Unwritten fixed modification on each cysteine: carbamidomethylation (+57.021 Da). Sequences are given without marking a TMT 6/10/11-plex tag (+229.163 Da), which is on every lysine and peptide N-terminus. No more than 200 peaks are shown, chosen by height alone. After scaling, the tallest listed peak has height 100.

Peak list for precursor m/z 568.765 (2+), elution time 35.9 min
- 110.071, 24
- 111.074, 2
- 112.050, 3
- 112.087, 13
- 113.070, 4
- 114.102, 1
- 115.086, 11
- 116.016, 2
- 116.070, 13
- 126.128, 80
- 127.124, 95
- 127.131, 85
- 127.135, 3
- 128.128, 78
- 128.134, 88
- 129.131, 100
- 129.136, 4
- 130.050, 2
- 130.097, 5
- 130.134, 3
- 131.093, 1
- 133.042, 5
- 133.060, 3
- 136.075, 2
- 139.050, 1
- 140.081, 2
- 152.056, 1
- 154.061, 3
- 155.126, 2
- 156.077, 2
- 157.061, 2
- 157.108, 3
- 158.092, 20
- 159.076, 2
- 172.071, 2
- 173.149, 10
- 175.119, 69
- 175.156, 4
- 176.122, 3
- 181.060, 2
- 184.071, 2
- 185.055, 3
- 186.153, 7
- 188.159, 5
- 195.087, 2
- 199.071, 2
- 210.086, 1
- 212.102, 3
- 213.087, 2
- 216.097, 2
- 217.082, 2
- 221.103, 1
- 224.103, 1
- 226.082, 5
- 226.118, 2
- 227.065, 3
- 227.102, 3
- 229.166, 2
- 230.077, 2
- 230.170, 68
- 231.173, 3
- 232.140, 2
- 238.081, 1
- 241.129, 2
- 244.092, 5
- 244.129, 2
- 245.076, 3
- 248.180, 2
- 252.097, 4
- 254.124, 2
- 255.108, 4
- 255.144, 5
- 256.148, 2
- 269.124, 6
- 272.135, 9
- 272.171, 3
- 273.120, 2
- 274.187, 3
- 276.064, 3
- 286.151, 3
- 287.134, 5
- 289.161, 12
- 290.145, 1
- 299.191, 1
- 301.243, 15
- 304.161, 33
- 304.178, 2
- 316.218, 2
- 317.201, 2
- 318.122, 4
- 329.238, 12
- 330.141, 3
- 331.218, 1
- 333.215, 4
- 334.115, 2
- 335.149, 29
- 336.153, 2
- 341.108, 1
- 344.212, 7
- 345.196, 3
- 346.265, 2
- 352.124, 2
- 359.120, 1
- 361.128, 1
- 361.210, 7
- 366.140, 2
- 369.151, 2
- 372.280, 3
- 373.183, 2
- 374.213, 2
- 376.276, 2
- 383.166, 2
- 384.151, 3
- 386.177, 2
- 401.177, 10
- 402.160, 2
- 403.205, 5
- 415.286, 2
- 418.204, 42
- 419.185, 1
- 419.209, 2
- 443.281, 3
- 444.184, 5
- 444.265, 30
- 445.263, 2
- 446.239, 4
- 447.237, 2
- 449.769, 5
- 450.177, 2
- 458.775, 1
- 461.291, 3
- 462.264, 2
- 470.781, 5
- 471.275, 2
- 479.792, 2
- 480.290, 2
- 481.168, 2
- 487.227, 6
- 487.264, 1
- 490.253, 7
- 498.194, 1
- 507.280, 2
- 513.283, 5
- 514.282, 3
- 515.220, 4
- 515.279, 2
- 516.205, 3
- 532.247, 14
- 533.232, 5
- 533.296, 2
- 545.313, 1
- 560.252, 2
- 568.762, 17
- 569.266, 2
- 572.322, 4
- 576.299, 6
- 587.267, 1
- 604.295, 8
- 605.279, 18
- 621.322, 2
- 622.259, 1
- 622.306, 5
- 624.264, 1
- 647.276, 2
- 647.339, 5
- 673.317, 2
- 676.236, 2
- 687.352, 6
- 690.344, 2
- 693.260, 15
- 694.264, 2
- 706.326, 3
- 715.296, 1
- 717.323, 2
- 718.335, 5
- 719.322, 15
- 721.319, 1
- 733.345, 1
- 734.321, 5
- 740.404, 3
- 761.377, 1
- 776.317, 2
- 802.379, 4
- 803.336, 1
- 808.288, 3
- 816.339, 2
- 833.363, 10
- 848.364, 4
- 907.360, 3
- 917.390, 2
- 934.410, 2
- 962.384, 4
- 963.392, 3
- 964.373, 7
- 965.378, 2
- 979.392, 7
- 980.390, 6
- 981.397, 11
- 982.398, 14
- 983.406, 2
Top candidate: MEDENNR
Match confidence: 99%
Monoisotopic mass: 1135.5131 Da; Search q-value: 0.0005; Taxon: Homo sapiens; Observed mass: 1135.515 Da; Stretches of unproven order: none
Peak labels: 112.087 R-NH3 immonium, 126.128 reporter ion, 127.124 reporter ion, 127.131 reporter ion, 127.135 reporter ion, 128.128 reporter ion, 128.134 reporter ion, 129.131 reporter ion, 129.136 reporter ion, 130.134 reporter ion, 157.108 y1-H2O, 158.092 y1-NH3, 175.119 y1, 176.122 y1 13C, 230.170 intact tag, 231.173 intact tag 13C, 272.135 y2-NH3, 289.161 y2, 333.215 a1, 341.108 internal DEN-H2O, 359.120 internal DEN, 361.210 b1, 386.177 y3-NH3, 403.205 y3, 490.253 b2, 515.220 y4-NH3, 532.247 y4, 560.252 p-NH3++, 568.762 p++, 569.266 p++ 13C, 587.267 b3-H2O, 605.279 b3, 647.276 y5, 706.326 a4, 734.321 b4, 776.317 y6, 848.364 b5

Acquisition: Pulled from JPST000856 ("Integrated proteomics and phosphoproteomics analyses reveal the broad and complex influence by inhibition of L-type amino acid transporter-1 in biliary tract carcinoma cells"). Origin (species): Homo sapiens. Sample conditions: strain: KKU-055; material: biliary tract cancer cells; extract: whole proteome. Cleavage enzyme: trypsin. Acquisition was done on Q Exactive.